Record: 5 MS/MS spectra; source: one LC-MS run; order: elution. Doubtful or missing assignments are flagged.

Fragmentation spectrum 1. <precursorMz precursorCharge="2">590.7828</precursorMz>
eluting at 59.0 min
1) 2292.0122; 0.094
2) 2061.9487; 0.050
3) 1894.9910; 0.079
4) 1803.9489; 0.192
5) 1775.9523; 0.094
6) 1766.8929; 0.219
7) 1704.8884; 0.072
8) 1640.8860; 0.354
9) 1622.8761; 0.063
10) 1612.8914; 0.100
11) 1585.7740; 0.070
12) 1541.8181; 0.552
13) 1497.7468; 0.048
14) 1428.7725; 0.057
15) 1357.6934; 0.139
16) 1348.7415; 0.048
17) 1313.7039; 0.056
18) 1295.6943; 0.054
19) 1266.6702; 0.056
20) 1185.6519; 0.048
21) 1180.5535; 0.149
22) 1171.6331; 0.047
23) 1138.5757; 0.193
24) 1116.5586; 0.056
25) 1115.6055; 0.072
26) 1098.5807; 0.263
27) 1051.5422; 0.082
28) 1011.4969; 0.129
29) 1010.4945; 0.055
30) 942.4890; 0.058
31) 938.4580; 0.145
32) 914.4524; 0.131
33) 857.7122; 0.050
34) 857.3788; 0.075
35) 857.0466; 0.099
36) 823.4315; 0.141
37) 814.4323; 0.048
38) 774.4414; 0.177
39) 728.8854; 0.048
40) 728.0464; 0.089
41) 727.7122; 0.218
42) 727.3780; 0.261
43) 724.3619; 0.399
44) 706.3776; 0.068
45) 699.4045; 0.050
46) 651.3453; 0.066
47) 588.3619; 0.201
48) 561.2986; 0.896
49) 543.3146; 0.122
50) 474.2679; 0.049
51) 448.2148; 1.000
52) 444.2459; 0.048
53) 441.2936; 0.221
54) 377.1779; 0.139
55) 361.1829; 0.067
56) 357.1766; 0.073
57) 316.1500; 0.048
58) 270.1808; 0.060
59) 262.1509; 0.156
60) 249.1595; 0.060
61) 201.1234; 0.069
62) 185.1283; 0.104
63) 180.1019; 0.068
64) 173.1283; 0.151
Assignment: unassigned

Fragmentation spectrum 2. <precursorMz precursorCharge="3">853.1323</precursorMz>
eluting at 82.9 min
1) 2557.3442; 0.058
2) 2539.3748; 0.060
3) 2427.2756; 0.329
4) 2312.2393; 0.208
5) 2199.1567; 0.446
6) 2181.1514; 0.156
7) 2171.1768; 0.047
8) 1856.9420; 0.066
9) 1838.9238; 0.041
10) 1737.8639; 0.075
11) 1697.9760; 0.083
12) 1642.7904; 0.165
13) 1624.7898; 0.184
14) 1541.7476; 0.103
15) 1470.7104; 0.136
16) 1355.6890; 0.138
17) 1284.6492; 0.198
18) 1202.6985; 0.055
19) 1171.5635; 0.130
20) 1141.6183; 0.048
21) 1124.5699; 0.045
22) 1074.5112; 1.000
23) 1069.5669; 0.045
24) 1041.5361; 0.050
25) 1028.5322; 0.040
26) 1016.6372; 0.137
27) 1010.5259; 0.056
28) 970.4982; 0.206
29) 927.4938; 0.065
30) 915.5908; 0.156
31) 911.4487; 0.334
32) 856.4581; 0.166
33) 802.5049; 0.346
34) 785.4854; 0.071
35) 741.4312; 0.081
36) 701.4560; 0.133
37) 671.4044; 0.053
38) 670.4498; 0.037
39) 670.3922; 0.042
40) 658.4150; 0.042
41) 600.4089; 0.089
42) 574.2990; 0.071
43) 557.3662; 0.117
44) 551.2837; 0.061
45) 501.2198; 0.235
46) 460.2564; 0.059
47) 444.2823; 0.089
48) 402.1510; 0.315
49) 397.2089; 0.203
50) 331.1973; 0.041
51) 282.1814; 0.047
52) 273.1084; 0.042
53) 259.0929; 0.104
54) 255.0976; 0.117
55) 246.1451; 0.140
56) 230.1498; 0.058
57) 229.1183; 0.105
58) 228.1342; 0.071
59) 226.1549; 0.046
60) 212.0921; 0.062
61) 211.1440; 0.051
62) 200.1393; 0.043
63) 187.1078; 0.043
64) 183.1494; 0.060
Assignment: no peptide assigned

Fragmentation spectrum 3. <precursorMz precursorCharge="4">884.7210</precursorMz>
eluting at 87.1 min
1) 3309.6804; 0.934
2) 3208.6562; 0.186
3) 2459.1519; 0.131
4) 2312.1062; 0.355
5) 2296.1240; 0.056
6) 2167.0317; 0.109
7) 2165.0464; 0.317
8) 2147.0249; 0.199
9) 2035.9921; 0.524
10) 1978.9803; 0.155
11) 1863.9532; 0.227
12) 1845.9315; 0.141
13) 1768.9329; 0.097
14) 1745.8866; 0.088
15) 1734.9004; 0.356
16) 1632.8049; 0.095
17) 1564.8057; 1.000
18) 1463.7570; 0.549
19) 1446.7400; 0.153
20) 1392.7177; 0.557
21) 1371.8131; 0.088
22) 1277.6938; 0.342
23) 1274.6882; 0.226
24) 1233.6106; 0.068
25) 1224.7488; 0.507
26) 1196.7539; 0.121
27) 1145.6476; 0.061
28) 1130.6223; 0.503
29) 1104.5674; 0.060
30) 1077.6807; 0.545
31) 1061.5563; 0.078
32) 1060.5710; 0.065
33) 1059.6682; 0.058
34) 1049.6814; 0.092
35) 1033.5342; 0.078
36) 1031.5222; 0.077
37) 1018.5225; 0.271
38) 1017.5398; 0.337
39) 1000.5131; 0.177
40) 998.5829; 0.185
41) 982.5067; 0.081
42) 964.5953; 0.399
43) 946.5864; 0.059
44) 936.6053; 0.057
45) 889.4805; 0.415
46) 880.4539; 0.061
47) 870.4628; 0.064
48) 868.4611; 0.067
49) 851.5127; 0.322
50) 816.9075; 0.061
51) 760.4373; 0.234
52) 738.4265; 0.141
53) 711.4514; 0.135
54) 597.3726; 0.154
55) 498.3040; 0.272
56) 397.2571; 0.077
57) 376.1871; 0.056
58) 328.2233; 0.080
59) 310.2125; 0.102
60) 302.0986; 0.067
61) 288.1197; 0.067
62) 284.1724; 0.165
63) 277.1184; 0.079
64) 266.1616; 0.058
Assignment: LLTINRPGVLFFEGDEGLTADFLQEYVTLHK
Est. probability: 99%
Other contenders: none
PTMs: none
Molecular formula: C164H251N39O48
Cleavages seen: 23 of 30
Peak assignments:
1) 3309.6804; 0.934 "y(29)"
2) 3208.6562; 0.186 "y(28)"
3) 2459.1519; 0.131 "?"
4) 2312.1062; 0.355 "y(20)"
5) 2296.1240; 0.056 "?"
6) 2167.0317; 0.109 "?"
7) 2165.0464; 0.317 "y(19)"
8) 2147.0249; 0.199 "y(19)-H2O"
9) 2035.9921; 0.524 "y(18)"
10) 1978.9803; 0.155 "y(17)"
11) 1863.9532; 0.227 "y(16)"
12) 1845.9315; 0.141 "y(16)-H2O"
13) 1768.9329; 0.097 "?"
14) 1745.8866; 0.088 "?"
15) 1734.9004; 0.356 "y(15)"
16) 1632.8049; 0.095 "?"
17) 1564.8057; 1.000 "y(13)"
18) 1463.7570; 0.549 "y(12)"
19) 1446.7400; 0.153 "y(12)-NH3"
20) 1392.7177; 0.557 "y(11)"
21) 1371.8131; 0.088 "b(12)"
22) 1277.6938; 0.342 "y(10)"
23) 1274.6882; 0.226 "?"
24) 1233.6106; 0.068 "?"
25) 1224.7488; 0.507 "b(11)"
26) 1196.7539; 0.121 "a(11)"
27) 1145.6476; 0.061 "?"
28) 1130.6223; 0.503 "y(9)"
29) 1104.5674; 0.060 "?"
30) 1077.6807; 0.545 "b(10)"
31) 1061.5563; 0.078 "?"
32) 1060.5710; 0.065 "?"
33) 1059.6682; 0.058 "b(10)-H2O"
34) 1049.6814; 0.092 "a(10)"
35) 1033.5342; 0.078 "?"
36) 1031.5222; 0.077 "?"
37) 1018.5225; 0.271 "?"
38) 1017.5398; 0.337 "y(8)"
39) 1000.5131; 0.177 "y(8)-NH3"
40) 998.5829; 0.185 "?"
41) 982.5067; 0.081 "?"
42) 964.5953; 0.399 "b(9)"
43) 946.5864; 0.059 "b(9)-H2O"
44) 936.6053; 0.057 "a(9)"
45) 889.4805; 0.415 "y(7)"
46) 880.4539; 0.061 "?"
47) 870.4628; 0.064 "?"
48) 868.4611; 0.067 "?"
49) 851.5127; 0.322 "?"
50) 816.9075; 0.061 "?"
51) 760.4373; 0.234 "y(6)"
52) 738.4265; 0.141 "?"
53) 711.4514; 0.135 "b(6)"
54) 597.3726; 0.154 "y(5)"
55) 498.3040; 0.272 "y(4)"
56) 397.2571; 0.077 "y(3)"
57) 376.1871; 0.056 "int DFL"
58) 328.2233; 0.080 "b(3)"
59) 310.2125; 0.102 "b(3)-H2O"
60) 302.0986; 0.067 "int EGD"
61) 288.1197; 0.067 "int TAD"
62) 284.1724; 0.165 "y(2)"
63) 277.1184; 0.079 "int FE"
64) 266.1616; 0.058 "y(2)-H2O"

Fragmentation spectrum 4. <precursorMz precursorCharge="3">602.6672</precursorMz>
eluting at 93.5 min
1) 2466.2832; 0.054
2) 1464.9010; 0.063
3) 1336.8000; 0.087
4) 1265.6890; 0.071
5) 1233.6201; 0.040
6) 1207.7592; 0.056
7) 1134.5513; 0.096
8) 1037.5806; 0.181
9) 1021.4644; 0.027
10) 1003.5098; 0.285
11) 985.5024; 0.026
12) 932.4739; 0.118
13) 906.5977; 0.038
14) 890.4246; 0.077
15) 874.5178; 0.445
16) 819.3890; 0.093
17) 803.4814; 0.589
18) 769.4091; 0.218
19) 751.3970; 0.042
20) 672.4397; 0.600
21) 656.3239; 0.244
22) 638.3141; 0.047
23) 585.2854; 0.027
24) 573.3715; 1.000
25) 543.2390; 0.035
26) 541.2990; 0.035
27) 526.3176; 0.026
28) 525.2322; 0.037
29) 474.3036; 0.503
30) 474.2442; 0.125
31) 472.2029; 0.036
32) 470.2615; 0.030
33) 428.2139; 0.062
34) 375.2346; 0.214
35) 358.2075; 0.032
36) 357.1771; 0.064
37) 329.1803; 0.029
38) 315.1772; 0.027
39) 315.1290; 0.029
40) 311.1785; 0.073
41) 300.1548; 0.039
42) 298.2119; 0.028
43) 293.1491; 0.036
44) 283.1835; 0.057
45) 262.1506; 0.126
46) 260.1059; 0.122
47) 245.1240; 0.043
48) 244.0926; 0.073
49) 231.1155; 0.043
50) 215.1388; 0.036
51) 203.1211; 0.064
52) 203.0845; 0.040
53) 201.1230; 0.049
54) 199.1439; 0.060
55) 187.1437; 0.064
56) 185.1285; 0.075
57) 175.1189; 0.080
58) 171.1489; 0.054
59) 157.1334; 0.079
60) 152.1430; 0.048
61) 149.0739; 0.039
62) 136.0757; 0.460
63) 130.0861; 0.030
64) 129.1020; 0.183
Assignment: LADGAIDLYAMVVVLSR
Est. probability: 99%
Other contenders: none
PTMs: none
Molecular formula: C81H136N20O24S
Cleavages seen: 15 of 16
Peak assignments:
1) 2466.2832; 0.054 "?"
2) 1464.9010; 0.063 "?"
3) 1336.8000; 0.087 "?"
4) 1265.6890; 0.071 "y(11)"
5) 1233.6201; 0.040 "b(12)"
6) 1207.7592; 0.056 "?"
7) 1134.5513; 0.096 "b(11)"
8) 1037.5806; 0.181 "y(9)"
9) 1021.4644; 0.027 "?"
10) 1003.5098; 0.285 "b(10)"
11) 985.5024; 0.026 "b(10)-H2O"
12) 932.4739; 0.118 "b(9)"
13) 906.5977; 0.038 "?"
14) 890.4246; 0.077 "?"
15) 874.5178; 0.445 "y(8)"
16) 819.3890; 0.093 "?"
17) 803.4814; 0.589 "y(7)"
18) 769.4091; 0.218 "b(8)"
19) 751.3970; 0.042 "b(8)-H2O"
20) 672.4397; 0.600 "y(6)"
21) 656.3239; 0.244 "b(7)"
22) 638.3141; 0.047 "b(7)-H2O"
23) 585.2854; 0.027 "?"
24) 573.3715; 1.000 "y(5)"
25) 543.2390; 0.035 "?"
26) 541.2990; 0.035 "b(6)"
27) 526.3176; 0.026 "?"
28) 525.2322; 0.037 "?"
29) 474.3036; 0.503 "y(4)"
30) 474.2442; 0.125 "?"
31) 472.2029; 0.036 "?"
32) 470.2615; 0.030 "?"
33) 428.2139; 0.062 "b(5)"
34) 375.2346; 0.214 "y(3)"
35) 358.2075; 0.032 "y(3)-NH3"
36) 357.1771; 0.064 "b(4)"
37) 329.1803; 0.029 "a(4)"
38) 315.1772; 0.027 "?"
39) 315.1290; 0.029 "int ADGA"
40) 311.1785; 0.073 "?"
41) 300.1548; 0.039 "b(3)"
42) 298.2119; 0.028 "int VVV"
43) 293.1491; 0.036 "?"
44) 283.1835; 0.057 "?"
45) 262.1506; 0.126 "y(2)"
46) 260.1059; 0.122 "?"
47) 245.1240; 0.043 "y(2)-NH3"
48) 244.0926; 0.073 "int ADG"
49) 231.1155; 0.043 "int MV"
50) 215.1388; 0.036 "?"
51) 203.1211; 0.064 "int MV-CO"
52) 203.0845; 0.040 "int AM"
53) 201.1230; 0.049 "int LS"
54) 199.1439; 0.060 "int VV"
55) 187.1437; 0.064 "?"
56) 185.1285; 0.075 "b(2)"
57) 175.1189; 0.080 "y(1)"
58) 171.1489; 0.054 "int VV-CO"
59) 157.1334; 0.079 "a(2)"
60) 152.1430; 0.048 "?"
61) 149.0739; 0.039 "?"
62) 136.0757; 0.460 "Imm-Y"
63) 130.0861; 0.030 "?"
64) 129.1020; 0.183 "?"

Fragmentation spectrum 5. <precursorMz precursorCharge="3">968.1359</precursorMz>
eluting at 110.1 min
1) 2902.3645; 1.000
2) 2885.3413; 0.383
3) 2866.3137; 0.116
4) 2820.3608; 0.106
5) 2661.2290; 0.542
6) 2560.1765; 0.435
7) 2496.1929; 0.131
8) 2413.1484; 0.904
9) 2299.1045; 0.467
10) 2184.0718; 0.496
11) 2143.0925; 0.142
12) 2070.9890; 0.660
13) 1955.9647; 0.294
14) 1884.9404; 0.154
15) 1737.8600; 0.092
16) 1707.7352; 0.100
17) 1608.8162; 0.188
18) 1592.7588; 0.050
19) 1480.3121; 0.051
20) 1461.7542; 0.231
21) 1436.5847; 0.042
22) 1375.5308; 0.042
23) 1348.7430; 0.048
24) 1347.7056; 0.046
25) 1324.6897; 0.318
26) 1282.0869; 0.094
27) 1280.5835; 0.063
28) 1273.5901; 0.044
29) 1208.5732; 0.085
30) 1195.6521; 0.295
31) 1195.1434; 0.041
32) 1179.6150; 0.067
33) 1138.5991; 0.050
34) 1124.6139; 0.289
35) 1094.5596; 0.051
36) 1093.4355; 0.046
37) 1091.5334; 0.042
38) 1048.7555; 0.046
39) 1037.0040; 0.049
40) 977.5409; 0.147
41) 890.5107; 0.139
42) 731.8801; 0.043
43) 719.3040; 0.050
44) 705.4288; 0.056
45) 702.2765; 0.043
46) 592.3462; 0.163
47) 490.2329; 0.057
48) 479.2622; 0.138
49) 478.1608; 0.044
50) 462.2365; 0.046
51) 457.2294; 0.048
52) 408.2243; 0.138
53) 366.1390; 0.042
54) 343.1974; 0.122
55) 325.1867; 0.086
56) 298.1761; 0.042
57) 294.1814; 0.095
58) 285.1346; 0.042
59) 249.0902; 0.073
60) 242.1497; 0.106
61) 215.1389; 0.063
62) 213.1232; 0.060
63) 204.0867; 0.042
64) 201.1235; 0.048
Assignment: AGLTM(ox)NDIDAFEFHEAFSGQILANFK
Est. probability: 99%
Other contenders: none
PTMs: oxidation on M5
Molecular formula: C131H192N32O41S
Cleavages seen: 21 of 25
Peak assignments:
1) 2902.3645; 1.000 "precursor"
2) 2885.3413; 0.383 "?"
3) 2866.3137; 0.116 "?"
4) 2820.3608; 0.106 "?"
5) 2661.2290; 0.542 "y(23)"
6) 2560.1765; 0.435 "y(22)"
7) 2496.1929; 0.131 "y(22)-CH4SO"
8) 2413.1484; 0.904 "y(21)"
9) 2299.1045; 0.467 "y(20)"
10) 2184.0718; 0.496 "y(19)"
11) 2143.0925; 0.142 "?"
12) 2070.9890; 0.660 "y(18)"
13) 1955.9647; 0.294 "y(17)"
14) 1884.9404; 0.154 "y(16)"
15) 1737.8600; 0.092 "y(15)"
16) 1707.7352; 0.100 "b(15)"
17) 1608.8162; 0.188 "y(14)"
18) 1592.7588; 0.050 "?"
19) 1480.3121; 0.051 "?"
20) 1461.7542; 0.231 "y(13)"
21) 1436.5847; 0.042 "?"
22) 1375.5308; 0.042 "?"
23) 1348.7430; 0.048 "?"
24) 1347.7056; 0.046 "?"
25) 1324.6897; 0.318 "y(12)"
26) 1282.0869; 0.094 "?"
27) 1280.5835; 0.063 "y(22)^2"
28) 1273.5901; 0.044 "?"
29) 1208.5732; 0.085 "?"
30) 1195.6521; 0.295 "y(11)"
31) 1195.1434; 0.041 "?"
32) 1179.6150; 0.067 "?"
33) 1138.5991; 0.050 "?"
34) 1124.6139; 0.289 "y(10)"
35) 1094.5596; 0.051 "?"
36) 1093.4355; 0.046 "?"
37) 1091.5334; 0.042 "?"
38) 1048.7555; 0.046 "?"
39) 1037.0040; 0.049 "?"
40) 977.5409; 0.147 "y(9)"
41) 890.5107; 0.139 "y(8)"
42) 731.8801; 0.043 "?"
43) 719.3040; 0.050 "b(7)"
44) 705.4288; 0.056 "y(6)"
45) 702.2765; 0.043 "b(7)-NH3"
46) 592.3462; 0.163 "y(5)"
47) 490.2329; 0.057 "b(5)"
48) 479.2622; 0.138 "y(4)"
49) 478.1608; 0.044 "int TM(ox)ND"
50) 462.2365; 0.046 "y(4)-NH3"
51) 457.2294; 0.048 "?"
52) 408.2243; 0.138 "y(3)"
53) 366.1390; 0.042 "?"
54) 343.1974; 0.122 "b(4)"
55) 325.1867; 0.086 "b(4)-H2O"
56) 298.1761; 0.042 "?"
57) 294.1814; 0.095 "y(2)"
58) 285.1346; 0.042 "int FH"
59) 249.0902; 0.073 "int TM(ox)"
60) 242.1497; 0.106 "b(3)"
61) 215.1389; 0.063 "int LT"
62) 213.1232; 0.060 "?"
63) 204.0867; 0.042 "?"
64) 201.1235; 0.048 "?"

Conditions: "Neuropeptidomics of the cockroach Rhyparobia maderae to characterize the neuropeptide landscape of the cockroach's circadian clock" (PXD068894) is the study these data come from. Proteins were proteolysed with trypsin. The instrument used was Q Exactive Plus.